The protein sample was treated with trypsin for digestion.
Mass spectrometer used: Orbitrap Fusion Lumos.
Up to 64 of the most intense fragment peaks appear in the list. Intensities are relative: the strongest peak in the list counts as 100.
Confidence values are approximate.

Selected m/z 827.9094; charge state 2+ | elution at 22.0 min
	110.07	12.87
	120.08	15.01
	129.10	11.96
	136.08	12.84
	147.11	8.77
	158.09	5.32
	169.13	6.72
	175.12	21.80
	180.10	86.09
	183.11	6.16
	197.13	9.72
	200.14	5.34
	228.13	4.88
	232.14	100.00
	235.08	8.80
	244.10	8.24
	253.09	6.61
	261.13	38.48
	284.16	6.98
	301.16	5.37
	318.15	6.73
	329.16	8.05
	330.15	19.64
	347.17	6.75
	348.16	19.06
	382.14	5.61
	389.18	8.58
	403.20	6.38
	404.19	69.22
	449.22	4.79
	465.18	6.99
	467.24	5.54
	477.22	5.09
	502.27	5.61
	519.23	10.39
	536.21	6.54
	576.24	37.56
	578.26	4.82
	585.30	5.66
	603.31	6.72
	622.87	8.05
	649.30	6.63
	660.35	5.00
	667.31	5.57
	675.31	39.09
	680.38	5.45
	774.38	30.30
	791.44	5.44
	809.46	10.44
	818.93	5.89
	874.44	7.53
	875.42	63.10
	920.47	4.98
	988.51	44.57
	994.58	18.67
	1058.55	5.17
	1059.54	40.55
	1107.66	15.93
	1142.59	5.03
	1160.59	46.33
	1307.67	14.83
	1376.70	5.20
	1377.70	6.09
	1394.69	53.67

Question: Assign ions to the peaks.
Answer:
m/z 175.12: y1
m/z 232.14: y2
m/z 347.17: y3
m/z 404.19: y4
m/z 576.24: y6
m/z 675.31: y7
m/z 774.38: y8
m/z 875.42: y9
m/z 988.51: y10
m/z 1059.54: y11
m/z 1160.59: y12
m/z 1307.67: y13
m/z 1394.69: y14
m/z 261.13: b2
m/z 348.16: b3
m/z 667.31: b6
m/z 158.09: y1-NH3
m/z 329.16: y3-H2O
m/z 1142.59: y12-H2O
m/z 197.13: b2-CH4SO
m/z 284.16: b3-CH4SO
m/z 330.15: b3-H2O
m/z 477.22: b4-H2O
m/z 578.26: b5-H2O
m/z 603.31: b6-CH4SO
m/z 649.30: b6-H2O
m/z 235.08: internal-M(ox)S
m/z 120.08: immonium F

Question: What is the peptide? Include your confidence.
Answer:
1. IM(ox)SFTALTVVGDGN(deam)GR, probability 0.99

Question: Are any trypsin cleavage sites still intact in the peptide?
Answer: No.

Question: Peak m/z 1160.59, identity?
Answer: m/z 1160.59 is identified as y12, representing the last 12 residues (TALTVVGDGNGR), charge 1+.